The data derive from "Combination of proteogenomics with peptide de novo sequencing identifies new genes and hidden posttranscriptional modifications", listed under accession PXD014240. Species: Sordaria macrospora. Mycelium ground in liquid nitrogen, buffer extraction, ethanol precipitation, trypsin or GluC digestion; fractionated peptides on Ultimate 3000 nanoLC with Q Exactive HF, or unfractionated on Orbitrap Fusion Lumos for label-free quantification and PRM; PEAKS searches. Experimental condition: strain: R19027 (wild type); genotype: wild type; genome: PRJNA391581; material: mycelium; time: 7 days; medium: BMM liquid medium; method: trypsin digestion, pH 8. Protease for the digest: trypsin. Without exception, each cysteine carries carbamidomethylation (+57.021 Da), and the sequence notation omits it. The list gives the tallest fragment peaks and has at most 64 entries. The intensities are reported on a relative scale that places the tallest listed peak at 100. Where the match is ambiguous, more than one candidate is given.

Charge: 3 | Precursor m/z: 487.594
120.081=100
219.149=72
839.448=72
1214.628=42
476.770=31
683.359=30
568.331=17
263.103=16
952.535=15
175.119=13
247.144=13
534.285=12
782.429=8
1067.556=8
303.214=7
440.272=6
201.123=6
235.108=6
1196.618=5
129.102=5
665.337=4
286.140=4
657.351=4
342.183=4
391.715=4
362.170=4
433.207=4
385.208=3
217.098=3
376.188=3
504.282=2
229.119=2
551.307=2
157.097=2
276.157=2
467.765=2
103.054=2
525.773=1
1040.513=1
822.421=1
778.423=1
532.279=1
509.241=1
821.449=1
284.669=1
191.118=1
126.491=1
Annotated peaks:
mz,ion
120.081,imm. F
219.149,a2
839.448,y7
1214.628,y10
476.770,y8^2+
683.359,y5
568.331,y4
263.103,int FD
952.535,y8
175.119,y1
247.144,b2
534.285,y9^2+
782.429,y6
1067.556,y9
303.214,y2
440.272,y3
201.123,int DL-28
235.108,int FD-28
1196.618,y10-18
129.102,int GV-28
286.140,int DLG
657.351,y11^2+
342.183,y5^2+
391.715,y6^2+
362.170,int VFD
433.207,int FDLG
385.208,int DLGV
376.188,int FDL
229.119,int DL
551.307,y4-17
157.097,int GV
276.157,y4-17^2+
467.765,y8-18^2+
525.773,y9-17^2+
822.421,y7-17
509.241,b4
284.669,y4^2+
Top hit: FVFDLGVDQHKR
Probability correct: 99%
Formula: C67H101N19O18; Cleavages seen: 11 of 11; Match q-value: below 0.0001; Protein's organism: Sordaria macrospora; Observed mass: 1459.760 Da